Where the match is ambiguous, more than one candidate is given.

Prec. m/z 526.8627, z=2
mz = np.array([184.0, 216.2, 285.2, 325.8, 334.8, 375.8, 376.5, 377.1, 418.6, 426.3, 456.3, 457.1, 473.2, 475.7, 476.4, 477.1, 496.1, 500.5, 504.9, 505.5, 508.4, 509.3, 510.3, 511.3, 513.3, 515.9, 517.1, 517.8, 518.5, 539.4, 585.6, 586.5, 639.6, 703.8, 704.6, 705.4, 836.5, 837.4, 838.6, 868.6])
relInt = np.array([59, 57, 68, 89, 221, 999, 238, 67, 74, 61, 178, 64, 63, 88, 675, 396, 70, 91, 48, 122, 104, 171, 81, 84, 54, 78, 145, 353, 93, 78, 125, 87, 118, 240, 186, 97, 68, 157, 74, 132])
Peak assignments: none made
Best match: unassigned
Measured neutral mass: 1051.711 Da

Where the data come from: Biological source: Mus musculus. The sample: strain: 4T1; material: extracellular vesicles; treatment: vehicle (cremophor); time: 72 h; medium: EV-depleted medium with 5% FBS. Spectra from LTQ Orbitrap Elite. Fragment masses are of low resolution, good to about 0.5 m/z.